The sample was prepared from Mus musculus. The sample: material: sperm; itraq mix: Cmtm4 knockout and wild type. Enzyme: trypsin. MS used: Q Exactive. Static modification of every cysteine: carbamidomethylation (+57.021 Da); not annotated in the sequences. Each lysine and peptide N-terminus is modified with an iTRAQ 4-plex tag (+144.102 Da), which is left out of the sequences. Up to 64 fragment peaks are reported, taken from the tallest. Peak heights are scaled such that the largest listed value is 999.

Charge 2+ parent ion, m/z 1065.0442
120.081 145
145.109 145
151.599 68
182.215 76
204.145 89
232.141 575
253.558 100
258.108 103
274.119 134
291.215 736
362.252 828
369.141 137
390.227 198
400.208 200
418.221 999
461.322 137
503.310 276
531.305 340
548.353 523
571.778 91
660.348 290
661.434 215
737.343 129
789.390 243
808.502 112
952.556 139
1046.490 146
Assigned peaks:
mz,ion
291.215,y1
362.252,y2
461.322,y3
548.353,y4
661.434,y5
808.502,y6
952.556,y8
232.141,b1
418.221,b2
531.305,b3
660.348,b4
789.390,b5
1046.490,b7
400.208,b2-H2O
204.145,a1
390.227,a2
503.310,a3
258.108,int. EQ
120.081,imm. F
145.109,intact tag
Interpretation: SWIEEQEMGSFLSVAK (99%)
Modifications: only the fixed ones; Elemental formula: C90[13C]6H149N21[15N]2O29S; Bonds covered: 13 of 15; Taxon: Mus musculus